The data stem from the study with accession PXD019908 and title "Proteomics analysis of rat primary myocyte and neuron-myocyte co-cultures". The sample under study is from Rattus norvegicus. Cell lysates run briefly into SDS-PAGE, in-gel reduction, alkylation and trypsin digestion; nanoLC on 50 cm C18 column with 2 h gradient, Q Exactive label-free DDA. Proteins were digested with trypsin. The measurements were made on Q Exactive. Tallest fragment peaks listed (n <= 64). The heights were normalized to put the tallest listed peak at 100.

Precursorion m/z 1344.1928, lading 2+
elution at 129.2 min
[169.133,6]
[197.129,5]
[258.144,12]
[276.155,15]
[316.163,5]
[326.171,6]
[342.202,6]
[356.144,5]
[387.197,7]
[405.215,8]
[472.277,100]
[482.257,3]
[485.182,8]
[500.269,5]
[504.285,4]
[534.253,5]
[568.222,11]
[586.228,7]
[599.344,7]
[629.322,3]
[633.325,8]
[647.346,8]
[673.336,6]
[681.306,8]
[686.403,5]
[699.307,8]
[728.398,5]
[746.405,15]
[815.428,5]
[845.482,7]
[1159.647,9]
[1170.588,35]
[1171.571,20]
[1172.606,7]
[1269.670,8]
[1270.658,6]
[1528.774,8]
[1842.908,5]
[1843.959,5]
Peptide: VFSAVELVSNIMQVPEEETIPVEK
Chance of being right: 90%
Other possibilities: nothing close
Mods: none; Cleavages seen: 11 of 23; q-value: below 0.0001; Protein match: Dipeptidase 1 (Dpep1, P31430); Taxon: Rattus norvegicus; Observed mass: 2686.371 Da
Fragment matches:
m/z 169.133: internal VP-CO
m/z 197.129: internal VP
m/z 258.144: y(2)-H2O
m/z 276.155: y(2)
m/z 316.163: b(3)-H2O
m/z 326.171: internal VPE
m/z 342.202: internal VEL
m/z 356.144: internal PEE
m/z 387.197: b(4)-H2O
m/z 405.215: b(4)
m/z 472.277: y(4)
m/z 504.285: b(5)
m/z 633.325: b(6)
m/z 686.403: y(6)
m/z 728.398: b(7)-H2O
m/z 746.405: b(7)
m/z 845.482: b(8)
m/z 1159.647: b(11)
m/z 1170.588: y(10)
m/z 1269.670: y(11)
m/z 1528.774: y(13)
m/z 1842.908: y(16)